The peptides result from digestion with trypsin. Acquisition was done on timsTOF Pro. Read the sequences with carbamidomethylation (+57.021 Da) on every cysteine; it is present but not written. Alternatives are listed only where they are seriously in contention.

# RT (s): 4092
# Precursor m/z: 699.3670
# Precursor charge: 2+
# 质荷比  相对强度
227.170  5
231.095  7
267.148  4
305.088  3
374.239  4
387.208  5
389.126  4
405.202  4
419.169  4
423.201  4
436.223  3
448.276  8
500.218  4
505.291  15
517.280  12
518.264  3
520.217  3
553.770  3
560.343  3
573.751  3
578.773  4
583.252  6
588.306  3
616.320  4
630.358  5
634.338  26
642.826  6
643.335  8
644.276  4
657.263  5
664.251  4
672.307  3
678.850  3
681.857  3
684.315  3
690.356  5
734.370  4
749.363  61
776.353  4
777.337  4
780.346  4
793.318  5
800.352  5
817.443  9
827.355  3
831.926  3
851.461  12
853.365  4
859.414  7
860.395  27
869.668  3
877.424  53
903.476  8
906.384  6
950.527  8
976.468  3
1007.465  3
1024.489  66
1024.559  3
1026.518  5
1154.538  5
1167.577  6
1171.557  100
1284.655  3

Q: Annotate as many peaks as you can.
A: y4 at 448.276; y5 +G at 505.291; y6 +E at 634.338; y7 +D at 749.363; y8 +Q at 877.424; y9 +F at 1024.489; y10 +F at 1171.557; y11 +I at 1284.655; y11^2 at 642.826; b3 +IIF at 374.239; y6-18 at 616.320; y8-18 at 859.414; y8-17 at 860.395; y9-17 at 1007.465; y10-17 at 1154.538; p-18^2 at 690.356; int. DEGS at 389.126; int. FFQ at 423.201

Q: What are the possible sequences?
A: IIFFQDEGSLTK, probability 0.99
Looks chimeric with: TETYSWLLCPK, 2+, precursor 699.34. Ions: b2 at 231.095; y4 at 517.280; y5 at 630.358; y7 at 903.476; y9 at 1167.577